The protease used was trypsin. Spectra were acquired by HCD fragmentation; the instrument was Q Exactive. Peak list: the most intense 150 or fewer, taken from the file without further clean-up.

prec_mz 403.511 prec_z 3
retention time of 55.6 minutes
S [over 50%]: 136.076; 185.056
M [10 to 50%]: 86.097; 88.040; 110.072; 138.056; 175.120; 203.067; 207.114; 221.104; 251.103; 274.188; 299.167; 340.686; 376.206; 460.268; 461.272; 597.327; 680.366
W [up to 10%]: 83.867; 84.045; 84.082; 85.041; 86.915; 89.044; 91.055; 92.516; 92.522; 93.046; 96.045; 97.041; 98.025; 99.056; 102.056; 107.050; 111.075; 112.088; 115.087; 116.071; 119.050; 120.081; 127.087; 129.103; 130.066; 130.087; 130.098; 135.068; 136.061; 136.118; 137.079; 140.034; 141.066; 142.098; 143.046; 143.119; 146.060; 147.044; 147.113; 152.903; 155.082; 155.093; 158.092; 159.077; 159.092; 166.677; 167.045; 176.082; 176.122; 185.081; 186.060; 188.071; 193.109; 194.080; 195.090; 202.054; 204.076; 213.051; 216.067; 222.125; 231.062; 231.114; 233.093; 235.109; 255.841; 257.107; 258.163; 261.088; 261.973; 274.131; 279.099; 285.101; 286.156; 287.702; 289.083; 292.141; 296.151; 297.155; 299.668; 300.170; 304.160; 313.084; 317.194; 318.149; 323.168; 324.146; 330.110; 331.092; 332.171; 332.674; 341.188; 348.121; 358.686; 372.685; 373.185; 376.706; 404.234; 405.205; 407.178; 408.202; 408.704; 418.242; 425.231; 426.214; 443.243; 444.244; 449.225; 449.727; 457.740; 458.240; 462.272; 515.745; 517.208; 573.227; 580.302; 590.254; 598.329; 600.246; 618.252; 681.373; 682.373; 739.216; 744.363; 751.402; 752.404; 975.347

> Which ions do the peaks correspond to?
175.120 = y1; 274.188 = y2; 460.268 = y3; 597.327 = y4; 299.167 = y4^2; 744.363 = y5; 372.685 = y5^2; 408.202 = y6^2; 231.062 = b2; 158.092 = y1-NH3; 443.243 = y3-NH3; 222.125 = y3-NH3^2; 580.302 = y4-NH3; 680.366 = y5-CH4SO; 340.686 = y5-CH4SO^2; 751.402 = y6-CH4SO; 376.206 = y6-CH4SO^2; 213.051 = b2-H2O; 88.040 = a1; 203.067 = a2; 207.114 = int YA-CO; 235.109 = int YA; 251.103 = int DY-CO; 257.107 = int M[+15.9949]H-CO; 258.163 = int WV-CO; 279.099 = int DY; 285.101 = int M[+15.9949]H; 286.156 = int WV; 296.151 = int HW-CO; 324.146 = int HW; 110.072 = imm(H); 112.088 = imm(R-NH3); 136.076 = imm(Y); 159.092 = imm(W); 89.044 = a1 iso1; 111.075 = imm(H) iso1; 137.079 = imm(Y) iso1; 176.122 = y1 iso1; 297.155 = int HW-CO iso1; 299.668 = y4^2 iso1; 300.170 = y4^2 iso2; 341.188 = y5-CH4SO^2 iso1; 373.185 = y5^2 iso1; 376.706 = y6-CH4SO^2 iso1; 408.704 = y6^2 iso1; 444.244 = y3-NH3 iso1; 461.272 = y3 iso1; 462.272 = y3 iso2; 598.329 = y4 iso1; 681.373 = y5-CH4SO iso1; 682.373 = y5-CH4SO iso2; 752.404 = y6-CH4SO iso1

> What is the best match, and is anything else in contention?
DDYAM[+15.9949]HWVR (firm, 99%)

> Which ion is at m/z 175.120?
m/z 175.120 is y1: the last residue (R), charge 1+.

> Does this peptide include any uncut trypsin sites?
There are none.